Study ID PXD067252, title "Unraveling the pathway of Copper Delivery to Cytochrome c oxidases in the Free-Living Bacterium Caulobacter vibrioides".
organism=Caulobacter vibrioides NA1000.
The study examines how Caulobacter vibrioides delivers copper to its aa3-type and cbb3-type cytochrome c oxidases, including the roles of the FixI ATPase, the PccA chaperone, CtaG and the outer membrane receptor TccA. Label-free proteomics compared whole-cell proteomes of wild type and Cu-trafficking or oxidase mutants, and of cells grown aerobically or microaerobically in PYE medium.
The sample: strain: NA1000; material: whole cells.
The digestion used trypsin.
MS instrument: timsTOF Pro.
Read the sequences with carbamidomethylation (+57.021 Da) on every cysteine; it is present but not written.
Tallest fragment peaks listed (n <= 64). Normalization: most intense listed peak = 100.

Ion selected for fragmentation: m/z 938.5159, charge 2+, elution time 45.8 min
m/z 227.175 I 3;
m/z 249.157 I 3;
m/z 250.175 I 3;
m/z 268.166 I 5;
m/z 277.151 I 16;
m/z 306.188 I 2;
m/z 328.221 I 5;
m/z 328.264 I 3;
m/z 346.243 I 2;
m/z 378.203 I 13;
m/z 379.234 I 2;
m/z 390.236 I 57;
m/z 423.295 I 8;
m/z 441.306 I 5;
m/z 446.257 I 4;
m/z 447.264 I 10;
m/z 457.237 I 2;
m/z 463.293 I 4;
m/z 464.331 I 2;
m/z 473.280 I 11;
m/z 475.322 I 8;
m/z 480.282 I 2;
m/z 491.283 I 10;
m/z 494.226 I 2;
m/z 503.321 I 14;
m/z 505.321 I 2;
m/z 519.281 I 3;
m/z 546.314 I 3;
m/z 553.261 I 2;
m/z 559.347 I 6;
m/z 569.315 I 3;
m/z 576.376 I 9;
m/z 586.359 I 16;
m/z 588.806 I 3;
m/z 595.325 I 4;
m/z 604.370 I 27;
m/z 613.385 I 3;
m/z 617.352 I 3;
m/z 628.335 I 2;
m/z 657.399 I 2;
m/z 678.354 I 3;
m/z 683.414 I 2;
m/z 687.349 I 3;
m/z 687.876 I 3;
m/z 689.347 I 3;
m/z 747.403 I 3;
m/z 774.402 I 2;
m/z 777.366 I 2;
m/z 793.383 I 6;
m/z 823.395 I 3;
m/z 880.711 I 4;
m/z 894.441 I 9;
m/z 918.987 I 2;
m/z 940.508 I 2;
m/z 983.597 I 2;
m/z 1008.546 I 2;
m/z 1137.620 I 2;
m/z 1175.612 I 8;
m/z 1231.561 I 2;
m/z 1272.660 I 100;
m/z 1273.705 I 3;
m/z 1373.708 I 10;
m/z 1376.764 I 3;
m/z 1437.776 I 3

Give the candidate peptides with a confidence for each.
1. LYLITPPALTDLADFGR [99%]

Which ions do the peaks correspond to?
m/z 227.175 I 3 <int LI>;
m/z 249.157 I 3 <a2>;
m/z 250.175 I 3 <?>;
m/z 268.166 I 5 <?>;
m/z 277.151 I 16 <b2>;
m/z 306.188 I 2 <?>;
m/z 328.221 I 5 <int LIT>;
m/z 328.264 I 3 <?>;
m/z 346.243 I 2 <?>;
m/z 378.203 I 13 <?>;
m/z 379.234 I 2 <int PPAL>;
m/z 390.236 I 57 <b3>;
m/z 423.295 I 8 <?>;
m/z 441.306 I 5 <?>;
m/z 446.257 I 4 <?>;
m/z 447.264 I 10 <?>;
m/z 457.237 I 2 <?>;
m/z 463.293 I 4 <?>;
m/z 464.331 I 2 <?>;
m/z 473.280 I 11 <?>;
m/z 475.322 I 8 <?>;
m/z 480.282 I 2 <int PPALT>;
m/z 491.283 I 10 <int YLIT>;
m/z 494.226 I 2 <y4>;
m/z 503.321 I 14 <b4>;
m/z 505.321 I 2 <?>;
m/z 519.281 I 3 <?>;
m/z 546.314 I 3 <?>;
m/z 553.261 I 2 <?>;
m/z 559.347 I 6 <?>;
m/z 569.315 I 3 <?>;
m/z 576.376 I 9 <a5>;
m/z 586.359 I 16 <b5-H2O>;
m/z 588.806 I 3 <?>;
m/z 595.325 I 4 <?>;
m/z 604.370 I 27 <b5>;
m/z 613.385 I 3 <?>;
m/z 617.352 I 3 <?>;
m/z 628.335 I 2 <?>;
m/z 657.399 I 2 <?>;
m/z 678.354 I 3 <y6>;
m/z 683.414 I 2 <b6-H2O>;
m/z 687.349 I 3 <y13++>;
m/z 687.876 I 3 <?>;
m/z 689.347 I 3 <?>;
m/z 747.403 I 3 <?>;
m/z 774.402 I 2 <?>;
m/z 777.366 I 2 <?>;
m/z 793.383 I 6 <y7>;
m/z 823.395 I 3 <?>;
m/z 880.711 I 4 <?>;
m/z 894.441 I 9 <y8>;
m/z 918.987 I 2 <?>;
m/z 940.508 I 2 <?>;
m/z 983.597 I 2 <?>;
m/z 1008.546 I 2 <?>;
m/z 1137.620 I 2 <?>;
m/z 1175.612 I 8 <y11>;
m/z 1231.561 I 2 <?>;
m/z 1272.660 I 100 <y12>;
m/z 1273.705 I 3 <?>;
m/z 1373.708 I 10 <y13>;
m/z 1376.764 I 3 <?>;
m/z 1437.776 I 3 <?>

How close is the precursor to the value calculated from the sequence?
The theoretical m/z is 938.5144, which gives an error of +1.6 ppm.

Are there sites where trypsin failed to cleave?
Missed cleavages: none.

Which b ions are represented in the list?
b2, b3, b4 and b5.